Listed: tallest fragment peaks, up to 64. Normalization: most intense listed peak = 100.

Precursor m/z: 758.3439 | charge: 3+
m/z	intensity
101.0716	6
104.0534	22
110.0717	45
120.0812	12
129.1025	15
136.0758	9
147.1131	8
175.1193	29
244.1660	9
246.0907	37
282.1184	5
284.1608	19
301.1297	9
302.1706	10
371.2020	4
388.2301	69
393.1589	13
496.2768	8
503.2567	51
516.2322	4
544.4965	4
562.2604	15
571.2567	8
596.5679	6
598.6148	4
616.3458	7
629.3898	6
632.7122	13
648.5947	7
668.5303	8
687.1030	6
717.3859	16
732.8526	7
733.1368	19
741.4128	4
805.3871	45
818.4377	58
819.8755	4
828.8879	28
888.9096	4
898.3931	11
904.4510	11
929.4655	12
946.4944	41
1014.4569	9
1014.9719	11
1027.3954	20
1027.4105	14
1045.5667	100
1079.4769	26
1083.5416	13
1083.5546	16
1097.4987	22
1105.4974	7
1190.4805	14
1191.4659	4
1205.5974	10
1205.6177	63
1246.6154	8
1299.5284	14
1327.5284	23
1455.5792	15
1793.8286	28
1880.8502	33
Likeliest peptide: MNFSHGSHEYHQTTIN[Deamidated]NVR [99%]
Mods: deamidation on N16
Monoisotopic mass: 2272.0080 Da
Share of listed intensity explained: 55%
Bond coverage: 13 of 18
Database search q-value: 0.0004
Assignments:
101.0716	6	immonium Q
104.0534	22	immonium M
110.0717	45	immonium H
120.0812	12	immonium F
129.1025	15	unassigned
136.0758	9	immonium Y
147.1131	8	unassigned
175.1193	29	y(1)
244.1660	9	unassigned
246.0907	37	b(2)
282.1184	5	int SHG
284.1608	19	unassigned
301.1297	9	int YH
302.1706	10	unassigned
371.2020	4	y(3)-NH3
388.2301	69	y(3)
393.1589	13	b(3)
496.2768	8	unassigned
503.2567	51	y(4)
516.2322	4	unassigned
544.4965	4	unassigned
562.2604	15	unassigned
571.2567	8	unassigned
596.5679	6	unassigned
598.6148	4	unassigned
616.3458	7	y(5)
629.3898	6	unassigned
632.7122	13	unassigned
648.5947	7	unassigned
668.5303	8	unassigned
687.1030	6	unassigned
717.3859	16	y(6)
732.8526	7	unassigned
733.1368	19	unassigned
741.4128	4	unassigned
805.3871	45	unassigned
818.4377	58	y(7)
819.8755	4	y(14)-H2O^2
828.8879	28	y(14)^2
888.9096	4	y(15)-NH3^2
898.3931	11	unassigned
904.4510	11	unassigned
929.4655	12	y(8)-NH3
946.4944	41	y(8)
1014.4569	9	y(17)^2
1014.9719	11	unassigned
1027.3954	20	unassigned
1027.4105	14	b(9)
1045.5667	100	unassigned
1079.4769	26	unassigned
1083.5416	13	unassigned
1083.5546	16	y(9)
1097.4987	22	unassigned
1105.4974	7	unassigned
1190.4805	14	b(10)
1191.4659	4	unassigned
1205.5974	10	unassigned
1205.6177	63	unassigned
1246.6154	8	y(10)
1299.5284	14	a(11)
1327.5284	23	b(11)
1455.5792	15	b(12)
1793.8286	28	y(15)
1880.8502	33	y(16)

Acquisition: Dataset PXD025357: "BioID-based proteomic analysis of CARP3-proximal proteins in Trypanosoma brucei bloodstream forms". Sample organism: Trypanosoma brucei. The digestion used trypsin. Instrument = Q Exactive. Where isotope peaks gave a fragment's charge, it was converted to its singly charged m/z.